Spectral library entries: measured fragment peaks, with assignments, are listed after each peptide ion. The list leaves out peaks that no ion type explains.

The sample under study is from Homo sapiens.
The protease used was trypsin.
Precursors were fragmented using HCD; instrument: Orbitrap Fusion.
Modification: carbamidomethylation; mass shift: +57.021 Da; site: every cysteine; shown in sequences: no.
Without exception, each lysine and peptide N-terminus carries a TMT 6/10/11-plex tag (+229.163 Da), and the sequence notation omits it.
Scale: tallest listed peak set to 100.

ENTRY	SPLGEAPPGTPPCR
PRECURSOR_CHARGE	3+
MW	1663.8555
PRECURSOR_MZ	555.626
#mass/charge	I(rel)	Ion
141.1018	5.6	int AP-CO
155.0811	13.8	int PG
158.0929	2.8	y(1)-NH3
167.1178	3.0	int PP-CO
169.0969	3.1	int AP
175.1186	17.8	y(1)
183.1492	3.4	int PL-CO
187.0709	12.9	int GE
195.1108	4.6	int PP
211.1444	2.7	int PL
230.1700	27.4	intact tag
252.1344	3.4	int PPG
256.1291	10.8	int PGT
265.1307	12.8	y(4)++
268.1661	2.8	int PLG
289.2061	6.2	a(1)
306.6488	13.0	y(5)-H2O++
317.2014	31.2	b(1)
353.1830	4.2	int PPGT
383.6840	5.2	y(7)-H2O++
392.6906	16.3	y(7)++
415.1757	5.3	y(3)-NH3
432.2039	15.7	y(3)
441.2172	25.3	y(8)++
499.3444	7.3	a(3)
512.2279	18.8	y(4)-NH3
527.3378	20.3	b(3)
529.2537	44.4	y(4)
584.3584	36.8	b(4)
630.3028	6.5	y(5)
669.3120	2.9	y(6)-H2O
685.4067	32.3	a(5)
687.3206	27.7	y(6)
713.4015	100.0	b(5)
766.3694	8.1	y(7)-H2O
767.3528	7.7	y(7)-NH3
784.3770	94.7	y(7)
863.4188	3.1	y(8)-H2O
864.4060	3.2	y(8)-NH3
881.4277	17.7	y(8)
952.4666	2.5	y(9)
Confidence: 99%

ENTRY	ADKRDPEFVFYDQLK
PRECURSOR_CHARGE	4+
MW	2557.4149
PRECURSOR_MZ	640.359
#mass/charge	I(rel)	Ion
120.0803	81.7	Imm-F
136.0752	79.5	Imm-Y
227.1018	6.1	int PE
230.1695	41.7	intact tag
244.0920	5.3	int DQ
348.8768	14.7	b(5)+++
376.2743	100.0	y(1)
416.2327	17.5	b(2)
424.2430	28.4	b(7)+++
473.2641	26.6	b(8)+++
489.3579	49.9	y(2)
506.2892	26.5	b(9)+++
514.2956	21.9	b(5)-NH3++
522.8118	42.6	b(5)++
555.3100	14.4	b(10)+++
600.3953	29.2	y(3)-NH3
617.4203	22.7	y(3)
627.3442	15.1	b(7)-NH3++
635.8584	24.6	b(7)++
648.0054	27.3	b(12)+++
700.8763	9.1	b(8)-NH3++
709.3929	39.3	b(8)++
715.4097	5.8	y(4)-NH3
732.4476	30.8	y(4)
750.4136	6.6	b(9)-NH3++
753.4110	5.4	y(14)+++
758.9282	33.0	b(9)++
832.4625	22.5	b(10)++
895.5035	10.9	y(5)
971.5043	16.6	b(12)++
1042.5774	5.0	y(6)
Confidence: 99%

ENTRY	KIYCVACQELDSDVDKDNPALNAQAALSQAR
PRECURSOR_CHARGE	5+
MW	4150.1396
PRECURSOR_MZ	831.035
#mass/charge	I(rel)	Ion
136.0754	66.8	Imm-Y
175.1186	39.4	y(1)
230.1698	100.0	intact tag
461.2472	31.6	y(4)
561.8373	37.2	b(5)++
574.3315	28.0	y(5)
597.3577	63.5	b(6)++
645.3650	59.1	y(6)
677.3722	37.6	b(7)++
716.4018	78.1	y(7)
741.4079	34.1	b(8)++
805.9252	79.9	b(9)++
844.4599	43.7	y(8)
915.4908	22.6	y(9)
919.9805	28.2	b(11)++
947.8163	37.7	b(18)+++
1029.5457	33.1	y(10)
Confidence: 99%